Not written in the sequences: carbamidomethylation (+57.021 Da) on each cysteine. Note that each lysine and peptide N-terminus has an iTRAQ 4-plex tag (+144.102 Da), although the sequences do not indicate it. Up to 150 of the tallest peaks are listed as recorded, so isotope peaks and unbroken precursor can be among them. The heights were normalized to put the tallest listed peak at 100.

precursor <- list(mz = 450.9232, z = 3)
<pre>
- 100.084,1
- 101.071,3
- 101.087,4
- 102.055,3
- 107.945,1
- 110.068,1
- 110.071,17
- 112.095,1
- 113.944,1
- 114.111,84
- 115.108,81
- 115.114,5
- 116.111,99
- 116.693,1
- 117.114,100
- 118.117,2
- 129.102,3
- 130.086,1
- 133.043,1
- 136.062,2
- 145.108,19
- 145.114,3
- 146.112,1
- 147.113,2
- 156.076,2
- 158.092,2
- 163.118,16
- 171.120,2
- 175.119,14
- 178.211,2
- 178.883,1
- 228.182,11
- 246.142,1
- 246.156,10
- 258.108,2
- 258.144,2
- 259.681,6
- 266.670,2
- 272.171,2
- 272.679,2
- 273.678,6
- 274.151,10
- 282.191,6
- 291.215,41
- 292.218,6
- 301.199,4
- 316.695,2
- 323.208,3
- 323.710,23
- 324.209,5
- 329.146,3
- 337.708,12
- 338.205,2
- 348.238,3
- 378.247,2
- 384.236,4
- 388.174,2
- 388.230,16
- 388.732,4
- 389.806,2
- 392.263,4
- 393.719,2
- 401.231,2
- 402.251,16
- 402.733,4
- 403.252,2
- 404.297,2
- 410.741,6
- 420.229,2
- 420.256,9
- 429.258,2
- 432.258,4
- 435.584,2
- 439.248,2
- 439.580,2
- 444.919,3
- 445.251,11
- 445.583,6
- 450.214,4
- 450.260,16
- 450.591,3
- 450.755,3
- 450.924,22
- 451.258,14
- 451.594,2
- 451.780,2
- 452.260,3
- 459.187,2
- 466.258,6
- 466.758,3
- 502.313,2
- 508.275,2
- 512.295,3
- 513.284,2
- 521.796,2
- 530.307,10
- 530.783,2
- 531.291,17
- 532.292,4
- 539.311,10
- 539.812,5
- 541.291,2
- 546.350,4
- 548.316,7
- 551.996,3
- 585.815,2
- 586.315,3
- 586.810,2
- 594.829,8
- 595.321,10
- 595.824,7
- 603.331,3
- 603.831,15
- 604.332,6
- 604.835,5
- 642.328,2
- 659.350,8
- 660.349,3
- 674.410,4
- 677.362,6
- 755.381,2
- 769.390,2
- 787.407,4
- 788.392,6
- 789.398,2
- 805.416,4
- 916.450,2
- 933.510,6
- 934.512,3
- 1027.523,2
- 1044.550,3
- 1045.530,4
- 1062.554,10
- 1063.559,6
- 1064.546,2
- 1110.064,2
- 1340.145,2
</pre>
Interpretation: EKQEQEK (prob. 99%)
Calculated mass: 1349.7516 Da
Mass error: -2.8 ppm
Share of listed intensity explained: 64%
Stretches of unproven order: none
Fragment ions:
  291.215 y1+
  420.256 y2+
  548.316 y3+
  677.362 y4+
  805.416 y5+
  539.311 y6++
  274.151 b1+
  546.350 b2+
  273.678 b2++
  674.410 b3+
  337.708 b3++
  466.258 b5++
  530.783 b6++
  402.251 y2-H2O+
  530.307 y3-H2O+
  531.291 y3-NH3+
  659.350 y4-H2O+
  787.407 y5-H2O+
  788.392 y5-NH3+
  393.719 b4-NH3++
  246.156 a1+
  444.919 prec-H2O+++
  445.251 prec-NH3+++
  450.924 prec+++
  101.071 imm(Q)
  102.055 imm(E)
  145.108 intact tag
  114.111 reporter
  115.108 reporter
  115.114 reporter
  116.111 reporter
  117.114 reporter
  118.117 reporter isotope
  146.112 intact tag isotope
  292.218 y1+ isotope
  403.252 y2-H2O+ isotope
  445.583 prec-NH3+++ isotope
  451.258 prec+++ isotope
  451.594 prec+++ 2nd isotope
  466.758 b5++ isotope
  532.292 y3-NH3+ isotope
  539.812 y6++ isotope
  660.349 y4-H2O+ isotope
  789.398 y5-NH3+ isotope

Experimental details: Taxon: Mus musculus. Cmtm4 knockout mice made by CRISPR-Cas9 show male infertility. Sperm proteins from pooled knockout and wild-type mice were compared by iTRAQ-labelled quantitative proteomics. The protein sample was treated with trypsin for digestion. Analysis was carried out on Q Exactive.